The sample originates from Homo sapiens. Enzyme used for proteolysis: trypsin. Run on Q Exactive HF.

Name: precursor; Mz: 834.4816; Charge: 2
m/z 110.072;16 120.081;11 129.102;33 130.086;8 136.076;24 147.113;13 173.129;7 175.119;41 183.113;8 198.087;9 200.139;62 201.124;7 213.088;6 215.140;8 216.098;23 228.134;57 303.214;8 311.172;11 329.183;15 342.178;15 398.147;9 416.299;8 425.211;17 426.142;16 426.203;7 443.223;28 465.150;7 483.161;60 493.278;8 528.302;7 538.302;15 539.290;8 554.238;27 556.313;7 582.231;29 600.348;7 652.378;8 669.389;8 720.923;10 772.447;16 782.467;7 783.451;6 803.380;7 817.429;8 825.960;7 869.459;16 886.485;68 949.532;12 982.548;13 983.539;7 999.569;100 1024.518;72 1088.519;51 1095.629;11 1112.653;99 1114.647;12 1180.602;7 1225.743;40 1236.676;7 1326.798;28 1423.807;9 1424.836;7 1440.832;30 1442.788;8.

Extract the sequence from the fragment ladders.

The 2+ precursor at m/z 834.4816 corresponds to a neutral mass of 1666.949 Da.

y series, C-terminal residue first, counted from water plus a proton (19.018):
y1 175.119: +156.101 = R
y2 303.214: +128.095 = K
y3 416.299: +113.085 = L/I
y 772.447: +356.148 = an unread stretch
y 886.485: +114.038 = N
y 999.569: +113.084 = L/I
y 1112.653: +113.084 = L/I
y 1225.743: +113.090 = L/I
y 1326.798: +101.055 = T
y 1440.832: +114.034 = N
The whole peptide (MH+) lies 227.12 above the last y ion, matching a gap (could be A + R, or L/I + N, or Q + V, in either order)

b series, reading in from the N-terminus, initial value a proton (1.007):
b2 228.134: +227.127 = a gap (could be A + R, or L/I + N, or Q + V, in either order)
b3 342.178: +114.044 = N
b4 443.223: +101.045 = T
b5 556.313: +113.090 = L/I
b6 669.389: +113.076 = L/I

So far the sequence reads <227.127>NTLLLN<356.148>LKR, with masses in place of the unread parts. Mass does not tell L from I, so L stands for either.

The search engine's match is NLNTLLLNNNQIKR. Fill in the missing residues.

227.127 = NL (calculated 227.127)
356.148 = NNQ (calculated 356.144)
Total: 1666.948 Da calculated, 1666.949 Da from the precursor.

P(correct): 99%
Matched peaks:
y1: 175.119
internal NT-H2O: 198.087
a2: 200.139
internal TL: 215.140
internal NT: 216.098
b2: 228.134
y2: 303.214
internal LNT-H2O: 311.172
internal LNT: 329.183
b3: 342.178
y3: 416.299
b4-H2O: 425.211
b4-NH3: 426.203
b4: 443.223
b5-H2O: 538.302
b5: 556.313
b6: 669.389
y12 2+: 720.923
y6: 772.447
p-NH3 2+: 825.960
y7-NH3: 869.459
y7: 886.485
y8-NH3: 982.548
y8: 999.569
y9-NH3: 1095.629
y9: 1112.653
y10: 1225.743
y11: 1326.798
y12-NH3: 1423.807
y12: 1440.832